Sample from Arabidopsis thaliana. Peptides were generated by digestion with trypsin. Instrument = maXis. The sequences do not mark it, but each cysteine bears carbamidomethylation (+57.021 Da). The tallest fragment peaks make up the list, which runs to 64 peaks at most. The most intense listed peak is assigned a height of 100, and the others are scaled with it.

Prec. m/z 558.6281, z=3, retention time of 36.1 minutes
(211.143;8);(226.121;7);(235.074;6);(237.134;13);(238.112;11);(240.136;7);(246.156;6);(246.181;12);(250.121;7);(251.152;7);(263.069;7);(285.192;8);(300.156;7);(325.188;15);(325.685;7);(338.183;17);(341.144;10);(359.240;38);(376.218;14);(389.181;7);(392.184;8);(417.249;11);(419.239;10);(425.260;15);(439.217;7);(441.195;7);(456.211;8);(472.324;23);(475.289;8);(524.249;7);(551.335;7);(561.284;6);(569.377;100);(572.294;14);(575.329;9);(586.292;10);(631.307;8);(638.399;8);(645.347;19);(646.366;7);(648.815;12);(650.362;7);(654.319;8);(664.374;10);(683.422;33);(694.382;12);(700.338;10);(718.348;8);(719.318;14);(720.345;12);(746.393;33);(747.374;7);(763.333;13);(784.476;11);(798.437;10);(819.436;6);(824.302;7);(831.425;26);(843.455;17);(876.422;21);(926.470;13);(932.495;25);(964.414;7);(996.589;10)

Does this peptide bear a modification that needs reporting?
Modifications to report: none.

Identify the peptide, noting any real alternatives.
MKELESLCNPIIAR
ID confidence: 0.99

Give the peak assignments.
y2: 246.156
y3: 359.240
y4: 472.324
y5: 569.377
y5++: 285.192
y6: 683.422
y7: 843.455
b3: 389.181
b5: 631.307
b6: 718.348
b7: 831.425
b6-H2O: 700.338
internal-NPI: 325.188

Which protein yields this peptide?
Heat shock 70 kDa protein 4 (HSP70-4, Q9LHA8), residues 602 to 615 (shared; other genes: 1).